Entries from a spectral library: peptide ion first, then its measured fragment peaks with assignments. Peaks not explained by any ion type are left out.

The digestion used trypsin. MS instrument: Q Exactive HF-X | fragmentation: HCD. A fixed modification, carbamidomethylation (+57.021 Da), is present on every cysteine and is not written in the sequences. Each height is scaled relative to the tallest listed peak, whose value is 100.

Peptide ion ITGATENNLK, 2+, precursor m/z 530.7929
129.104  44 "y1-H2O"
130.088  13 "y1-NH3"
147.115  28 "y1"
187.147  75 "a2"
197.131  25 "b2-H2O"
215.142  42 "b2"
254.153  14 "b3-H2O"
488.290  13 "y4"
617.334  12 "y5"
718.381  30 "y6"
789.420  12 "y7"
846.443  100 "y8"
947.492  52 "y9"
Assignment confidence: 0.99

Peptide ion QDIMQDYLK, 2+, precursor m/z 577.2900
101.073  20 "a1"
104.055  40 "imm M"
129.104  42 "y1-H2O"
130.088  31 "y1-NH3"
136.077  30 "imm Y"
147.115  53 "y1"
226.085  31 "b2-H2O"
227.069  19 "b2-NH3"
244.096  43 "b2"
260.200  22 "y2"
339.170  13 "b3-H2O"
340.154  29 "b3-NH3"
357.182  12 "b3"
375.139  14 "int MQD"
423.265  30 "y3"
538.293  36 "y4"
568.284  100 "p-H2O^2+"
648.343  13 "y5-H2O"
649.329  24 "y5-NH3"
666.354  55 "y5"
713.302  37 "b6-H2O"
797.396  85 "y6"
876.365  23 "b7-H2O"
910.478  34 "y7"
1025.505  16 "y8"
Assignment confidence: 0.99

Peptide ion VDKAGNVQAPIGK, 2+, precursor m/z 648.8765
129.104  100 "y1-H2O"
130.088  15 "y1-NH3"
147.115  35 "y1"
186.125  8 "y2-H2O"
204.137  36 "y2"
396.227  10 "b4-H2O"
397.214  23 "b4-NH3"
485.314  21 "y5"
541.826  42 "y11^2+"
599.342  24 "y12^2+"
613.377  13 "y6"
640.362  10 "p-NH3^2+"
712.440  9 "y7"
883.506  39 "y9"
954.548  32 "y10"
Assignment confidence: 0.99

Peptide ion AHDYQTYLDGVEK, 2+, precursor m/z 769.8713
110.073  12 "imm H"
129.104  19 "y1-H2O"
130.088  10 "y1-NH3"
136.077  17 "imm Y"
147.115  25 "y1"
181.111  20 "a2"
209.106  100 "b2"
258.148  14 "y2-H2O"
276.160  16 "y2"
306.123  9 "b3-H2O"
324.134  43 "b3"
432.253  30 "y4"
487.200  10 "b4"
547.280  13 "y5"
615.259  9 "b5"
660.366  9 "y6"
734.351  22 "y12^2+"
823.434  8 "y7"
924.479  16 "y8"
1052.542  10 "y9"
1215.604  15 "y10"
1330.634  34 "y11"
Assignment confidence: 0.99